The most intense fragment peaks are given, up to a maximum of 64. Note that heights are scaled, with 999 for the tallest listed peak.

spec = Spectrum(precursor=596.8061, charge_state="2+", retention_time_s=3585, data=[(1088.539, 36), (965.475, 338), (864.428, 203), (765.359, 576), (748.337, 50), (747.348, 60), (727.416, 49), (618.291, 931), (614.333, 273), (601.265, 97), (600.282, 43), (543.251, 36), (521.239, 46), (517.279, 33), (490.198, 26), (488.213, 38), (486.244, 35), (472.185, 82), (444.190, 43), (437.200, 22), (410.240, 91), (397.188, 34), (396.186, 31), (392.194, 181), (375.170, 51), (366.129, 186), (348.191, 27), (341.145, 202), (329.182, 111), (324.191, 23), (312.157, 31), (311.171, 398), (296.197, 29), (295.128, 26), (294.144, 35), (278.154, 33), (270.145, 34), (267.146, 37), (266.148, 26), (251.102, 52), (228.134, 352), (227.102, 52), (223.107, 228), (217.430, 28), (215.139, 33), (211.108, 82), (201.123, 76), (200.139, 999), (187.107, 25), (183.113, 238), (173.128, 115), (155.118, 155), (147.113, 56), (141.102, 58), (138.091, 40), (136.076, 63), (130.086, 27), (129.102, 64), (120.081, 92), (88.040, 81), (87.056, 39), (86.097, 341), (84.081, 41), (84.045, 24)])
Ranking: {"NLTVFPENMK": "near certain"}
Mods: none; Molecular formula: C53H85N13O16S; Explained intensity: 78%; Bonds covered: 8 of 9; Source protein: Adenylosuccinate lyase (purB, P72478); Location: 333-342; Protein's organism: Streptococcus mutans; Order not shown by the fragments: N1-L2
Assigned peaks: 84.05: Imm-E-H2O, 84.08: Imm-K-NH3, 86.10: Imm-L/I, 87.06: a1, 120.08: Imm-F, 129.10: y1-H2O, 130.09: y1-NH3, 147.11: y1, 173.13: internal TV-CO, 183.11: internal TV-H2O, 200.14: a2, 201.12: internal TV, 211.11: b2-NH3, 215.14: internal LT, 227.10: internal PE, 228.13: b2, 278.15: y2, 311.17: b3-H2O, 312.16: b3-NH3, 329.18: b3, 341.15: internal PEN, 348.19: internal TVF, 375.17: y3-NH3, 392.19: y3, 410.24: b4-H2O, 472.19: internal PENM, 488.21: internal FPEN, 521.24: y4, 600.28: y5-H2O, 601.27: y5-NH3, 618.29: y5, 747.35: y6-H2O, 748.34: y6-NH3, 765.36: y6, 864.43: y7, 965.48: y8
Likely also present: SYDVLPPAMAK, charge 2, m/z 596.31; its peaks: 251.10: b2, 366.13: b3, 517.28: y5, 614.33: y6, 727.42: y7

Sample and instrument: The sample was taken from Streptococcus mutans serotype C. Sample details: material: cytoplasmic membrane; medium: Terleckyj defined medium; genotype: wild type. Digestion protease: trypsin. Acquisition was done on Q Exactive HF.